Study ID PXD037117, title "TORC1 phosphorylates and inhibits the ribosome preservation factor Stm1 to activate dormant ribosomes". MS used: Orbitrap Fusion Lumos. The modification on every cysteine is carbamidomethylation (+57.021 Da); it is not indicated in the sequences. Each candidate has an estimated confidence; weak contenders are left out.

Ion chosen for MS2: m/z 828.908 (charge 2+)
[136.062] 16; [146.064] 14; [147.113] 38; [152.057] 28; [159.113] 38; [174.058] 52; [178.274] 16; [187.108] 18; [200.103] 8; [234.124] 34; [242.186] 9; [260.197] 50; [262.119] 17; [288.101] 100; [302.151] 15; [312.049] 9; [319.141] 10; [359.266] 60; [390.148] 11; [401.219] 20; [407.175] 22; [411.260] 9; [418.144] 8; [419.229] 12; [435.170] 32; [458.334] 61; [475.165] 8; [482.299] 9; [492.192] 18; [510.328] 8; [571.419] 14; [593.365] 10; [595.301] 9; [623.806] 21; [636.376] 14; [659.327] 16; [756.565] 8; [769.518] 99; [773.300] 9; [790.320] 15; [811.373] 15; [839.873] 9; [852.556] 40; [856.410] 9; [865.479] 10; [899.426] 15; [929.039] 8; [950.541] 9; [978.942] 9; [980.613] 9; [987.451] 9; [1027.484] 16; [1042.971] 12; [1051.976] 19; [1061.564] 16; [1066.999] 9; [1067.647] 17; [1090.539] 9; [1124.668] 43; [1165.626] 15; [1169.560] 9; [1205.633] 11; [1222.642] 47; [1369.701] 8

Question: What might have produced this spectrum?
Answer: [+42.0106]-MNFGSQT[+79.9663]PTIVVLK (0.99)

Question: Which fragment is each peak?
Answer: 146.06 -> a1, 147.11 -> y1, 174.06 -> b1, 234.12 -> internal NF-28, 242.19 -> y2-18, 260.20 -> y2, 262.12 -> internal NF, 288.10 -> b2, 319.14 -> internal NFG, 359.27 -> y3, 407.18 -> a3, 411.26 -> internal PTIV, 418.14 -> b3-17, 435.17 -> b3, 458.33 -> y4, 475.17 -> b4-17, 492.19 -> b4, 510.33 -> internal PTIVV, 571.42 -> y5, 636.38 -> y12-98(2+), 769.52 -> y7, 790.32 -> b7-98, 852.56 -> y8-98, 950.54 -> y8, 980.61 -> y9-98, 1061.56 -> y9-17, 1067.65 -> y10-98, 1124.67 -> y11-98, 1165.63 -> y10, 1222.64 -> y11

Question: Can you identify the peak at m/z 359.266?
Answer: Peak at m/z 359.266, assigned y3: the last 3 residues (VLK), charge 1+.